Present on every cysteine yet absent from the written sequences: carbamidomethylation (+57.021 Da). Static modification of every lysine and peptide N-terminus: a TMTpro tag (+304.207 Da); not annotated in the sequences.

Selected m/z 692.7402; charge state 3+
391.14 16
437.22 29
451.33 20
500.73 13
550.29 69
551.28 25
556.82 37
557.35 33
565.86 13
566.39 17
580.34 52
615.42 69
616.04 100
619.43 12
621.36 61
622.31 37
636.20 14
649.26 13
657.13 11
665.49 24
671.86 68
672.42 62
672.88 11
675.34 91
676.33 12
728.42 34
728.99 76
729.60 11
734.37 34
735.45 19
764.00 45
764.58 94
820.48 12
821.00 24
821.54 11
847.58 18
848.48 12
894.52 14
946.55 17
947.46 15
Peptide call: VDVIAAGSLVLLAIM[Oxidation]DR (confidence 90%)
PTMs: oxidation on M15 | Formula: C86[13C]7H163N21[15N]2O27S | Backbone bonds with an ion: 7 of 16 | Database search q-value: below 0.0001 | Protein: Exopolyphosphatase (KY5_3290c, A0A291Q9R7) | Protein positions: 275-291 | Order taken from the database: V1-L9, D16-R17
Explained peaks:
437.22  y3
550.29  y4
621.36  y5
734.37  y6
847.58  y7
946.55  y8
565.86  b9++
615.42  b10++
671.86  b11++
728.42  b12++
764.00  b13++
821.00  b14++
894.52  b15++
556.82  b9-H2O++
551.28  y4 isotope
735.45  y6 isotope
848.48  y7 isotope

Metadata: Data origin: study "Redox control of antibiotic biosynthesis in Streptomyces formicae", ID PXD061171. Organism(s): Streptomyces formicae. The sample: material: whole-cell biomass; medium: SFM agar; time: 5 days growth. Proteins were subjected to digestion with trypsin. Mass spectrometer: Orbitrap Eclipse. Fragmentation method: CID. Fragment m/z values are accurate only to about 0.5.